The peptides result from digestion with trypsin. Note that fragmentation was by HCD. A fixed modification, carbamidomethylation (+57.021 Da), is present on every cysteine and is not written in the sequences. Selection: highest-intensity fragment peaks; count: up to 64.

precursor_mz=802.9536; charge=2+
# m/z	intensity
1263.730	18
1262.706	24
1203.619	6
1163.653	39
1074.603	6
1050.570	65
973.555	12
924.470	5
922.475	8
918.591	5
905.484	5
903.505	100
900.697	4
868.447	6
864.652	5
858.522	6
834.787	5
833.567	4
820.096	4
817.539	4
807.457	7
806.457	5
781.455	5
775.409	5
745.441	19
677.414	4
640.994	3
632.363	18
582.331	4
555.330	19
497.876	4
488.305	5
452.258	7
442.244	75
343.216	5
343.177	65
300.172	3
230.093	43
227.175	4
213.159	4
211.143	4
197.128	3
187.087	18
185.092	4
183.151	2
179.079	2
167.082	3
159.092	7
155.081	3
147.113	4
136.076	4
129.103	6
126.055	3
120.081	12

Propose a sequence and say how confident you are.
1. (+43.01)-WIVLFPEGGFLRK (confidence 0.99)

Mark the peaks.
ion	m/z
y8+	903.505
b3+	442.244
b2+	343.177
y9+	1050.570
b1+	230.093
y10+	1163.653
y11+	1262.706
b4+	555.330
imm F	120.081
y8++	452.258
imm W	159.092
y1-H2O+	129.103
y7+	806.457
y6+	677.414
y1+	147.113
int(IV)	213.159
y10++	582.331

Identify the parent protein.
Acyl-CoA:lysophosphatidylglycerol acyltransferase 1 (LPGAT1, Q92604), residues 178 to 190.

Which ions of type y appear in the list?
y1, y6, y7, y8, y9, y10 and y11.

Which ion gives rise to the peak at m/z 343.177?
The identity of the m/z 343.177 peak is b2+: the first 2 residues (WI), charge 1+.